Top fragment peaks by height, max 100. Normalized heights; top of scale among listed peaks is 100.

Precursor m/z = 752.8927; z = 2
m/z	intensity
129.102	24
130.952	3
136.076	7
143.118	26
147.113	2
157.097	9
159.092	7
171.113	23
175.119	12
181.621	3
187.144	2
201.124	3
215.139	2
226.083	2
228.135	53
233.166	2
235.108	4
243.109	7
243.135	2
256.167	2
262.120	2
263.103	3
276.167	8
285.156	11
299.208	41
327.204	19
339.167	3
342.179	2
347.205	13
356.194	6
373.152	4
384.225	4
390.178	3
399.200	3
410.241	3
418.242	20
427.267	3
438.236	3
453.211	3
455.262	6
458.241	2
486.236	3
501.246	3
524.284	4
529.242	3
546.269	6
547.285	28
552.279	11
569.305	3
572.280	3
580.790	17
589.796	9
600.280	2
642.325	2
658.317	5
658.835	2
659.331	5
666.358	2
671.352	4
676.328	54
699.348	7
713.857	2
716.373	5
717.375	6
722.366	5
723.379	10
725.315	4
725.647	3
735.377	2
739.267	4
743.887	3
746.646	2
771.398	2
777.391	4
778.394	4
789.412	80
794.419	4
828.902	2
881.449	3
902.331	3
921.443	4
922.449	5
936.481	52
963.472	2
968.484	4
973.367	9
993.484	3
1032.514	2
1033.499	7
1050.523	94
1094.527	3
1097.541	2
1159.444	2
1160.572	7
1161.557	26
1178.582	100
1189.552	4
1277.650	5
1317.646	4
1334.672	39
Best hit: AVGVQNFLEEAATR (99%)
Modified residues: none | Error: +1.8 ppm | Intensity explained: 83% | Cleavages seen: 13 of 13 | Measured neutral mass: 1503.771 Da | Order not fixed by the main ion series: none
Labelled peaks: y10 at 1178.582, y9 at 1050.523, y7 at 789.412, y6 at 676.328, b3 at 228.135, y8 at 936.481, a4 at 299.208, y12 at 1334.672, y5 at 547.285, y10-NH3 at 1161.557, a2 at 143.118, internal VG-CO at 129.102, b2 at 171.113, y4 at 418.242, b4 at 327.204, y10-H2O 2+ at 580.790, y3 at 347.205, y1 at 175.119, internal GVQ at 285.156, b6-NH3 at 552.279, y10 2+ at 589.796, internal VG at 157.097, y2 at 276.167, internal QN at 243.109, y10-H2O at 1160.572, b7-NH3 at 699.348, y9-NH3 at 1033.499, b5 at 455.262, y13 2+ at 717.375, b7 at 716.373, y6-H2O at 658.317, y12-NH3 2+ at 659.331, y11 at 1277.650, y12-NH3 at 1317.646, internal VGVQ at 384.225, precursor-H2O 2+ at 743.887, internal QNF at 390.178, b5-NH3 at 438.236, b6 at 569.305, a5 at 427.267, internal GVQN at 399.200, y7-H2O at 771.398, internal LE at 243.135, internal LE-CO at 215.139, internal NF at 262.120, y12-H2O 2+ at 658.835, internal VGV at 256.167, y9-H2O at 1032.514, internal VQN at 342.179

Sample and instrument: The sample under study is from Cricetulus griseus. Sample details: strain: CHO-K1GS (non-antibody producing); material: cell pellet; medium: CD FortiCHO with 4 mM L-glutamine; treatment: cycloheximide before harvest; dose: 100 µg/ml for 5 min; time: 96 h (exponential phase). The proteins were cleaved with trypsin. Note that the data were acquired on Orbitrap Eclipse with HCD fragmentation.